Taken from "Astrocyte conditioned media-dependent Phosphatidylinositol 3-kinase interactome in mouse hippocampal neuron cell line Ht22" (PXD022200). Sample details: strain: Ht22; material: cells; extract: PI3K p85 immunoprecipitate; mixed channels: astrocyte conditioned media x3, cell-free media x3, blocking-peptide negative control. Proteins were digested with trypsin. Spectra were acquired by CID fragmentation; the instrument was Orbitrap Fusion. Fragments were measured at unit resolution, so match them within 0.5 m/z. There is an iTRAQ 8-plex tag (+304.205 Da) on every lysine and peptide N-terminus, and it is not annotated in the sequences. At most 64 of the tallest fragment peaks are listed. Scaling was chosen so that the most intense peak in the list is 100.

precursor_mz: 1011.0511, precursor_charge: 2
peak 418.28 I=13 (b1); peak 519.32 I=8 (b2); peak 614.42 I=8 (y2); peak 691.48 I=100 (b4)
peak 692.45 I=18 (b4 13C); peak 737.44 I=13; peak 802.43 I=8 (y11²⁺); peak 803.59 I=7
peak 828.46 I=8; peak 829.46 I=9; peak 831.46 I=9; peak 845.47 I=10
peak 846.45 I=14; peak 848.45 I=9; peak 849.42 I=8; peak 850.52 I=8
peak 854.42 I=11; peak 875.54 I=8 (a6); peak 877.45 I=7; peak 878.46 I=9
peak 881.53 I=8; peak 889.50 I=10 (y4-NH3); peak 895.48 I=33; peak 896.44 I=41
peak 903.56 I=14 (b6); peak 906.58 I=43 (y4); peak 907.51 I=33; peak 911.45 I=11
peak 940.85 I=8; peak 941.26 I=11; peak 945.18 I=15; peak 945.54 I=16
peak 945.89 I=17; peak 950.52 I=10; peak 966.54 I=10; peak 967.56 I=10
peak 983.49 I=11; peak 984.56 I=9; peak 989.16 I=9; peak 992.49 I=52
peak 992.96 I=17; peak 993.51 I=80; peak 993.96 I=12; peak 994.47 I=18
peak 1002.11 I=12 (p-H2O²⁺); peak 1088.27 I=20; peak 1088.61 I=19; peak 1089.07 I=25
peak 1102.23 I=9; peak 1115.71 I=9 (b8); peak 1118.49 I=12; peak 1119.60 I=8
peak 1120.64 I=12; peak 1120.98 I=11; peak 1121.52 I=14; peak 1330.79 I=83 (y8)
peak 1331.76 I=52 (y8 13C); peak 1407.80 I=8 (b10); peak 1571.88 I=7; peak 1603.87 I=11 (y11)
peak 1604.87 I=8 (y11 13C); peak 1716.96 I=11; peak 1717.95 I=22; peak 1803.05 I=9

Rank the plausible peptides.
LTGDPDVLEYYK
P(correct): 99%

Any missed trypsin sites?
None.

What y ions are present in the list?
y2, y4, y8 and y11.

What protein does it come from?
GRB2-associated-binding protein 1 (Gab1, Q9QYY0), residues 38 to 49.